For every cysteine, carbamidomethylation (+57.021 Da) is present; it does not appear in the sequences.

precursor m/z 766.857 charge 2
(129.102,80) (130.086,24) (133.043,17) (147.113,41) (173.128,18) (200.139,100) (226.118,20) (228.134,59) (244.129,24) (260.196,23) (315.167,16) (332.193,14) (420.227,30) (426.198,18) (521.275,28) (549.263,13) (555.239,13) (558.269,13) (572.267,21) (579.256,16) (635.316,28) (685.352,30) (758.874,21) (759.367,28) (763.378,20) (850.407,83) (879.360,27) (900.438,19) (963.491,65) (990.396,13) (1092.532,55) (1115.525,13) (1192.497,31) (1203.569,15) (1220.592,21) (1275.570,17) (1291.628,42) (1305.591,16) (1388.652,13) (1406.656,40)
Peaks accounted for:
y(1) +K 147.113
y(3) +AN 332.193
y(5) +SC 579.256
y(8) +GDQ 879.360
y(11) +GQQ 1192.497
y(12) +I 1305.591
b(2) +NI 228.134
y(1)-H2O 129.102
y(1)-NH3 130.086
y(2)-NH3 244.129
y(3)-NH3 315.167
y(9)-NH3 990.396
a(2) 200.139
imm(C(cam)) 133.043
Call: NIIGQQGDQSCANK (0.90)
Calculated mass: 1531.7049 Da | Bonds covered: 6 of 13 | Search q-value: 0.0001 | Protein's organism: Mus musculus | Measured neutral mass: 1531.699 Da

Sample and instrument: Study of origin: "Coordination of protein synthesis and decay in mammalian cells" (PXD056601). Sampled organism(s): Mus musculus. Protease for the digest: trypsin. Mass spectrometer: Orbitrap Exploris 480. Fragmentation method: HCD.